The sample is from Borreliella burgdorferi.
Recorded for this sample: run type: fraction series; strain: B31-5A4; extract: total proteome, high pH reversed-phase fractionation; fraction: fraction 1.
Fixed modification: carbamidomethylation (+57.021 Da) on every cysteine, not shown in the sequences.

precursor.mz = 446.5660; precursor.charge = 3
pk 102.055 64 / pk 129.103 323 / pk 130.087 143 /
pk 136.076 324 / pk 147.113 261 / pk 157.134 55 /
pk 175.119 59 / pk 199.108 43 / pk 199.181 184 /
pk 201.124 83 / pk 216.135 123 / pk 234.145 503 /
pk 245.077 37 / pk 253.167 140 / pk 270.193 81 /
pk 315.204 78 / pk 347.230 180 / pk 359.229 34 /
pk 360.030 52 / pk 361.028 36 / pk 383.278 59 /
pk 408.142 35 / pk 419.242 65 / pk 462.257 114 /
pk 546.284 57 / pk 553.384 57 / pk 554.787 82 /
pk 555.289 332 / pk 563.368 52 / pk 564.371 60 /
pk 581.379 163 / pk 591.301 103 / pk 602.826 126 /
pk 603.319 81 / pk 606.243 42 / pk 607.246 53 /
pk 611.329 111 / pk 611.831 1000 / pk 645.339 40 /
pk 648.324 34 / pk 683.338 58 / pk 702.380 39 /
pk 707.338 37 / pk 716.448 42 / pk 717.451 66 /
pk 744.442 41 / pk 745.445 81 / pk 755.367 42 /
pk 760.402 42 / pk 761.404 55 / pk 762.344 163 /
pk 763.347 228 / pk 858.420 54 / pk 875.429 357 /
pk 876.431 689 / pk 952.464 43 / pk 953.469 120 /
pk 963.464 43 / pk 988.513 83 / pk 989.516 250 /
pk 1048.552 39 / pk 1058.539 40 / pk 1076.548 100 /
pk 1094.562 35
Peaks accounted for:
y1-H2O 129.103
y1-NH3 130.087
y1 147.113
y4 462.257
y10-H2O^2+ 602.826
y10-NH3^2+ 603.319
y10^2+ 611.831
b6 763.347
b7-H2O 858.420
b7 876.431
b8 963.464
Candidate peptides:
1) N(deam)VFRNMLSN(deam)LK (80%)
2) NVFRN(deam)MLSN(deam)LK (15%)
Observed mass: 1336.676 Da